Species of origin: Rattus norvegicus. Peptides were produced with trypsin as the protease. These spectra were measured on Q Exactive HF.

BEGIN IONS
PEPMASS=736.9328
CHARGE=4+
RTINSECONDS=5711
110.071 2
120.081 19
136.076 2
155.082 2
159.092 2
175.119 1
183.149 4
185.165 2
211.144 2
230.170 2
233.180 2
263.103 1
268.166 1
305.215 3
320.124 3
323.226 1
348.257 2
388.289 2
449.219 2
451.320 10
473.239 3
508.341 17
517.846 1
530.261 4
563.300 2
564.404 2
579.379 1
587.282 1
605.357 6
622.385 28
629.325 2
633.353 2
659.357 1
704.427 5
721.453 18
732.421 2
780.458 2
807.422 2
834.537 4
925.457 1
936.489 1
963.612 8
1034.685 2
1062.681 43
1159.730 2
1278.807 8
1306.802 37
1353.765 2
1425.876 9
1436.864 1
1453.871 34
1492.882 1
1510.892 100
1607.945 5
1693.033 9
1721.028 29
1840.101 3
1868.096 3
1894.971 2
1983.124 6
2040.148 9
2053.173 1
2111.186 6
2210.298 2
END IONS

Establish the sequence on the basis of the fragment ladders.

For the precursor at m/z 736.9328 in charge state 4+, the neutral mass is 2943.702 Da.

y fragments, read from the C-terminus, starting with one water and one proton (19.018):
y1 451.320: +432.302 = K(+304.21)
y2 508.341: +57.021 = G
y3 622.385: +114.044 = N
y4 721.453: +99.068 = V
y5 834.537: +113.084 = L/I
From the last y ion up to MH+: 2110.17 = a gap, not read here

b series, N-terminal residue first, counted from a proton (1.007):
b(n) 963.612: +962.605 = a gap, not read here
b(n) 1062.681: +99.069 = V
b(n) 1159.730: +97.049 = P
b(n) 1306.802: +147.072 = F
b(n) 1453.871: +147.069 = F
b(n) 1510.892: +57.021 = G
b(n) 1607.945: +97.053 = P
b(n) 1721.028: +113.083 = L/I
b(n) 1868.096: +147.068 = F
b(n) 1983.124: +115.028 = D
b(n) 2040.148: +57.024 = G
b(n) 2111.186: +71.038 = A

The steps fix [962.605]VPFFGPLFDGALVNGK(+304.21), where a mass stands for residues that they leave open. L is written for L/I.

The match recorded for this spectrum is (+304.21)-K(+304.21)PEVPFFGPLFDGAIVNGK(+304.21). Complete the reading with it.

The gap of 962.605 is (+304.21)-K(+304.21)PE, calculated 962.605.
The whole peptide comes to 2943.704 Da, against 2943.702 measured.

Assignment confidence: confident
Peak annotations: y1 +K(+304.21) 451.320, y2 +G 508.341, y3 +N 622.385, y4 +V 721.453, y5 +I 834.537, b3 +(+304.21)-K(+304.21)PE 963.612, b4 +V 1062.681, b5 +P 1159.730, b6 +F 1306.802, b7 +F 1453.871, b8 +G 1510.892, b9 +P 1607.945, b10 +L 1721.028, b11 +F 1868.096, b12 +D 1983.124, b13 +G 2040.148, b14 +A 2111.186, y3-NH3 605.357, y4-NH3 704.427, b8-H2O 1492.882, a4 1034.685, a6 1278.807, a7 1425.876, a10 1693.033, a11 1840.101, int GP 155.082, int PL-CO 183.149, int PL 211.144, int FD 263.103, int GPL 268.166, int FDG 320.124, int PFFG 449.219, int EVPF 473.239, int PLFDG 530.261, int PFFGPL 659.357, imm. F 120.081, cleaved tag 305.215